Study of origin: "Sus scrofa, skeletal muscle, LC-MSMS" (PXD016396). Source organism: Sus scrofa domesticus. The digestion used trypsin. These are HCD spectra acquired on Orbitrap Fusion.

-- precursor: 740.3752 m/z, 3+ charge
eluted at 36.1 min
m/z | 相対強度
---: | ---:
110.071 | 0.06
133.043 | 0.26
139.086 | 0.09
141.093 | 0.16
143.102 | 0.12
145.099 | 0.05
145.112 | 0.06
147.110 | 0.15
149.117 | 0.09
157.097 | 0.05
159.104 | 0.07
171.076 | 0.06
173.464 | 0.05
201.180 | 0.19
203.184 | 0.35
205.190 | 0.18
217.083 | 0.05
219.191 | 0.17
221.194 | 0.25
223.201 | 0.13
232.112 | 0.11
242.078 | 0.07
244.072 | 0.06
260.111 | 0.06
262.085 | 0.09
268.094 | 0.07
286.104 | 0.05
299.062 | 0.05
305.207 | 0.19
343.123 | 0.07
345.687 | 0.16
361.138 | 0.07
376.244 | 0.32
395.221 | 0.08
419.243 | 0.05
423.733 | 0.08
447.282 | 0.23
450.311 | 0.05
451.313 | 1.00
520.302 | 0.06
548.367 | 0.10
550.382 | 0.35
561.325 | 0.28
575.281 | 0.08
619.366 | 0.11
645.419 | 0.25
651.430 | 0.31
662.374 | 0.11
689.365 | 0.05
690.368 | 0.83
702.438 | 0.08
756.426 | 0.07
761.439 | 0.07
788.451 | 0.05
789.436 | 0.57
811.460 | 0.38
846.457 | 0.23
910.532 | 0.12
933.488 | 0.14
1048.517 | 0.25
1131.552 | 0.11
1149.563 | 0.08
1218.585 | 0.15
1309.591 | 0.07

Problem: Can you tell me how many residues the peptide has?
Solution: The peptide has 15 residues.

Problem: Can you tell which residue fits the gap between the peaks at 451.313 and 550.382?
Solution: The gap equals 99.069 and corresponds to valine (V), which has a residue mass of 99.068.

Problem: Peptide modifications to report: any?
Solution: Yes, the peptide is modified: an iTRAQ 8-plex tag on the N-terminus, carbamidomethylation on C10, carbamidomethylation on C12 and an iTRAQ 8-plex tag on K15.

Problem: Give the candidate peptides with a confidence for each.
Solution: (itraq8)-AANEVGSDTC(cam)VC(cam)TVK(itraq8) [99%]

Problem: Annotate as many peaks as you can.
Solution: 451.313 [y1+], 690.368 [b4+], 789.436 [b5+], 811.460 [y4+], 550.382 [y2+], 376.244 [b1+], 651.430 [y3+], 561.325 [b3+], 133.043 [imm C(cam)], 1048.517 [b8+], 846.457 [b6+], 447.282 [b2+], 933.488 [b7+], 910.532 [y5+], 1131.552 [b9-H2O+], 662.374 [a4+], 262.085 [int(TC(cam))], 1149.563 [b9+], 1309.591 [b10+], 761.439 [a5+], 244.072 [int(TC(cam)-H2O)], 157.097 [int(VG)], 217.083 [int(DT)]

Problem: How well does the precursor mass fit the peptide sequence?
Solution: Compared with the calculated m/z (740.3801), the error amounts to -6.6 ppm.